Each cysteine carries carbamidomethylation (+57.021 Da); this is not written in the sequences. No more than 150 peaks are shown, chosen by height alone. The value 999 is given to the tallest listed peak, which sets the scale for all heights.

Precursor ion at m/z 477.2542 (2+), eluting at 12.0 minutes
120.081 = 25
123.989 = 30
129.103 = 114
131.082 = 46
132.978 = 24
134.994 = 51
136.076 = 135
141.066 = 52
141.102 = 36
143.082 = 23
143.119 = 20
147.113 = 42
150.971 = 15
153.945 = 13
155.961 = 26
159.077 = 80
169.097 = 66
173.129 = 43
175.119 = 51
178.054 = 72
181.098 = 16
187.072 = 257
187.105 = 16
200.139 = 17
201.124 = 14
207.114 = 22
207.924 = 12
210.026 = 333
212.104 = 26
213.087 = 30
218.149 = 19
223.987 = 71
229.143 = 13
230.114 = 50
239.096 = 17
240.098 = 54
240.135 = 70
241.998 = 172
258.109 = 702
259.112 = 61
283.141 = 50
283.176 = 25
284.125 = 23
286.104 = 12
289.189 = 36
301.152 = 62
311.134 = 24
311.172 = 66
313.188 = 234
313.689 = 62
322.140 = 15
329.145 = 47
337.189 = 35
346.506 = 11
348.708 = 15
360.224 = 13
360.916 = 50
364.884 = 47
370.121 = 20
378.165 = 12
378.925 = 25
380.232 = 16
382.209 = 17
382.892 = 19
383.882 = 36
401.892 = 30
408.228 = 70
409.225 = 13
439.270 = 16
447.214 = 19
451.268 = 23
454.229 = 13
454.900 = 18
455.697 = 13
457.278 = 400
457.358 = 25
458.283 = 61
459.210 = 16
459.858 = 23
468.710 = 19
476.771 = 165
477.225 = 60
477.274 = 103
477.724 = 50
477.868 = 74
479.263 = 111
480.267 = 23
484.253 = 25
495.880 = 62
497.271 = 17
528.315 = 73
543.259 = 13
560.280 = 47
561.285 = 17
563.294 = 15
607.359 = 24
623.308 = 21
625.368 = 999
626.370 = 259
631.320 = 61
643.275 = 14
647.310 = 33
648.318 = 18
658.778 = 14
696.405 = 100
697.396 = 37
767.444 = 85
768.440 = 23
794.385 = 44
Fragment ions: [(147.113, "y1 +K"), (218.149, "y2 +A"), (289.189, "y3 +A"), (360.224, "y4 +A"), (457.278, "y5 +P"), (229.143, "y5²⁺"), (528.315, "y6 +A"), (625.368, "y7 +P"), (313.188, "y7²⁺"), (696.405, "y8 +A"), (348.708, "y8²⁺"), (767.444, "y9 +A"), (187.072, "b2 +AD"), (258.109, "b3 +A"), (329.145, "b4 +A"), (129.103, "y1-H2O"), (200.139, "y2-H2O"), (201.124, "y2-NH3"), (240.098, "b3-H2O"), (311.134, "b4-H2O"), (647.310, "b8-H2O"), (159.077, "a2"), (230.114, "a3"), (301.152, "a4"), (141.102, "internal AP-CO"), (143.082, "internal AA"), (169.097, "internal AP"), (240.135, "internal AAP"), (311.172, "internal AAPA"), (337.189, "internal APAP"), (408.228, "internal PAPAA"), (479.263, "internal PAPAAA"), (259.112, "b3+i"), (313.689, "y7²⁺+i"), (458.283, "y5+i"), (480.267, "internal PAPAAA+i"), (626.370, "y7+i"), (648.318, "b8-H2O+i")]
Call: ADAAPAPAAAK (99%)
Modified residues: none
Elemental formula: C41H68N12O14
Calculated monoisotopic mass: 952.4978 Da
Backbone bonds with an ion: 9 of 10
Order not shown by the fragments: A1-D2

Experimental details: Protein digestion was performed with trypsin. Note that the data were acquired on LTQ Orbitrap Elite with HCD fragmentation.